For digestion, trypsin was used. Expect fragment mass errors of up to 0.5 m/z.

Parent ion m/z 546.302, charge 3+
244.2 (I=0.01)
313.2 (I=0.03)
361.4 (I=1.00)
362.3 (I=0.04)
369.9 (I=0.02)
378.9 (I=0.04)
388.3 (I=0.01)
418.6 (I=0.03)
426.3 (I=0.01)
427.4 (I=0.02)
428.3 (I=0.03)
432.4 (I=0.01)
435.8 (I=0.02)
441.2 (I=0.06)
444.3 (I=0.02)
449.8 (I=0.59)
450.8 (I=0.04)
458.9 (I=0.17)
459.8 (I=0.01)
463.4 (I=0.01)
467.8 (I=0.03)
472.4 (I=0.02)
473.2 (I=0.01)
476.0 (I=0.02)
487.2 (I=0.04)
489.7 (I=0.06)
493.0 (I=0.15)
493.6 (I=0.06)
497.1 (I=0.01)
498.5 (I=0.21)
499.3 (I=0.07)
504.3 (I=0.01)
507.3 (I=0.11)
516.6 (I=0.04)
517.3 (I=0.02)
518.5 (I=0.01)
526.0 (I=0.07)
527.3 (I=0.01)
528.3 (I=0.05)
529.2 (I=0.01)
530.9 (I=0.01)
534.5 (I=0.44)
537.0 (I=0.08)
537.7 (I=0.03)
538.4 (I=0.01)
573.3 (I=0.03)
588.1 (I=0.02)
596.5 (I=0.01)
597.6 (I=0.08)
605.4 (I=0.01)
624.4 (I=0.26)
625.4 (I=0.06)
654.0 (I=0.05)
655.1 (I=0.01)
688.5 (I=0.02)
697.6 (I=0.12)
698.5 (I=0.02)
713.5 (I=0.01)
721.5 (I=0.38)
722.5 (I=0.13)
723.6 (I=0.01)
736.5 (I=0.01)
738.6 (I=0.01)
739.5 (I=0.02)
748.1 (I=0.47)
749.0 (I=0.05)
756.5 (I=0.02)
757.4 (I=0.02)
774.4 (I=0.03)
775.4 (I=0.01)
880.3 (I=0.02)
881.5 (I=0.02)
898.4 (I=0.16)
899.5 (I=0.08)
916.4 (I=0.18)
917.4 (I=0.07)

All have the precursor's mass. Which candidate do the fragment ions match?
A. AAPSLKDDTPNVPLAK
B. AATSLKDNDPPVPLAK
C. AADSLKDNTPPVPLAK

B = AATSLKDNDPPVPLAK.

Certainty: 99%
Fragment matches:
m/z 361.4: y_7++
m/z 428.3: y_4+
m/z 449.8: b_9-H2O++
m/z 458.9: b_9++
m/z 476.0: y_9++
m/z 498.5: b_10-H2O++
m/z 507.3: b_10++
m/z 597.6: y_11++
m/z 624.4: y_6+
m/z 625.4: y_6+ 13C
m/z 697.6: y_13++
m/z 721.5: y_7+
m/z 722.5: y_7+ 13C
m/z 748.1: y_14++
m/z 898.4: b_9-H2O+
m/z 899.5: b_9-H2O+ 13C
m/z 916.4: b_9+
m/z 917.4: b_9+ 13C